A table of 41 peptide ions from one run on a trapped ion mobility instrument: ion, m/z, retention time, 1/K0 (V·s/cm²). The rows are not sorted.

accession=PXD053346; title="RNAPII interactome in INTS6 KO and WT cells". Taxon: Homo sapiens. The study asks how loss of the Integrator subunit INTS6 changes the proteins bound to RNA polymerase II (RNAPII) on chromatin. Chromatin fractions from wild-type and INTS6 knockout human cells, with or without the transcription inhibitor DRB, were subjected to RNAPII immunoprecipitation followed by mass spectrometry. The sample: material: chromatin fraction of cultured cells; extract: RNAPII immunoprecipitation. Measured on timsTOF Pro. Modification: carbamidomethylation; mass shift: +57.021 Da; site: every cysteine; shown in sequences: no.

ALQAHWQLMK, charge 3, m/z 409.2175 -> 1/K0 0.728, RT 21.6 min
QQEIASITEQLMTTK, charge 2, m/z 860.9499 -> 1/K0 1.084, RT 33.4 min
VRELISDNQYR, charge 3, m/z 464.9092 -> 1/K0 0.752, RT 14.3 min
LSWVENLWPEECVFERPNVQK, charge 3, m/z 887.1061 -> 1/K0 1.029, RT 39.4 min
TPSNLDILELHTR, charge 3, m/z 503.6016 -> 1/K0 0.775, RT 26.8 min
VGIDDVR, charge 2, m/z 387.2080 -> 1/K0 0.745, RT 14.5 min
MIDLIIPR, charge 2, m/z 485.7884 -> 1/K0 0.819, RT 33.0 min
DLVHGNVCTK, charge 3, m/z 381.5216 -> 1/K0 0.752, RT 9.3 min
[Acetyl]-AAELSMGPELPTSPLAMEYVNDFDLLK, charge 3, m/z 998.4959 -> 1/K0 1.214, RT 43.0 min
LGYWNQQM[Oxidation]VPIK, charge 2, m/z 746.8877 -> 1/K0 1.003, RT 26.2 min
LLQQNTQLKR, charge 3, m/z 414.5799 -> 1/K0 0.726, RT 10.1 min
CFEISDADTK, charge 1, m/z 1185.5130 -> 1/K0 1.174, RT 21.8 min
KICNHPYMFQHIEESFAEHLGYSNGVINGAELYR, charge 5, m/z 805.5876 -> 1/K0 1.011, RT 34.9 min
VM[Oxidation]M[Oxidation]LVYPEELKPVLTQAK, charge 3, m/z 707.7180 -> 1/K0 0.943, RT 30.1 min
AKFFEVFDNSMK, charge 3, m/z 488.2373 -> 1/K0 0.807, RT 29.1 min
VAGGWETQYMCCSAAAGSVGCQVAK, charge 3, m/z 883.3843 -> 1/K0 1.085, RT 27.1 min
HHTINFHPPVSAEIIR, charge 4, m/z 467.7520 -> 1/K0 0.819, RT 21.1 min
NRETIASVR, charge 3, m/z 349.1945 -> 1/K0 0.711, RT 8.4 min
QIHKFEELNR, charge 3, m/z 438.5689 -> 1/K0 0.755, RT 11.0 min
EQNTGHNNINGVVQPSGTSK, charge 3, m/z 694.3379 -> 1/K0 0.835, RT 11.1 min
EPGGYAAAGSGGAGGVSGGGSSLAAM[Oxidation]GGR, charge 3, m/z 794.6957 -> 1/K0 1.068, RT 16.6 min
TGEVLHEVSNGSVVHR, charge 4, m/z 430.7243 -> 1/K0 0.783, RT 14.2 min
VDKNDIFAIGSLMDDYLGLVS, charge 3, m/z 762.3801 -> 1/K0 0.907, RT 42.9 min
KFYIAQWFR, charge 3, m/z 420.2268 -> 1/K0 0.724, RT 32.2 min
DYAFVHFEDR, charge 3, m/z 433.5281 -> 1/K0 0.769, RT 26.0 min
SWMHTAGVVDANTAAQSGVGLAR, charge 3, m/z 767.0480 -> 1/K0 0.913, RT 25.0 min
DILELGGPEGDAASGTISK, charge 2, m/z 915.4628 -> 1/K0 1.090, RT 29.2 min
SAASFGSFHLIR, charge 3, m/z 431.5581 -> 1/K0 0.764, RT 26.6 min
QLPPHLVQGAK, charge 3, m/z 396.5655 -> 1/K0 0.749, RT 13.4 min
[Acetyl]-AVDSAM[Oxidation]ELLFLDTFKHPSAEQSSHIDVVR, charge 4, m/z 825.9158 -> 1/K0 1.005, RT 37.4 min
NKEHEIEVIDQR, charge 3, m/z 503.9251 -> 1/K0 0.735, RT 11.8 min
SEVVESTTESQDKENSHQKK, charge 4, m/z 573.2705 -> 1/K0 0.770, RT 5.3 min
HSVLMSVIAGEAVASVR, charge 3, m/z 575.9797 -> 1/K0 0.896, RT 33.4 min
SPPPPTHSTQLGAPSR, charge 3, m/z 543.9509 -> 1/K0 0.770, RT 10.6 min
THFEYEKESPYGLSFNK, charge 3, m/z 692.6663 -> 1/K0 0.899, RT 21.5 min
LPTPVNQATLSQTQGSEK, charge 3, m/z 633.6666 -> 1/K0 0.884, RT 19.8 min
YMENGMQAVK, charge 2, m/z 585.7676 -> 1/K0 0.884, RT 14.2 min
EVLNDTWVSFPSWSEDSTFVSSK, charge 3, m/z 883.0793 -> 1/K0 0.968, RT 41.9 min
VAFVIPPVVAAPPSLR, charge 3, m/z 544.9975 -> 1/K0 0.934, RT 41.3 min
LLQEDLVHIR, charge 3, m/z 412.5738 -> 1/K0 0.747, RT 23.8 min
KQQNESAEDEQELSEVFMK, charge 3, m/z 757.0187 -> 1/K0 0.883, RT 27.0 min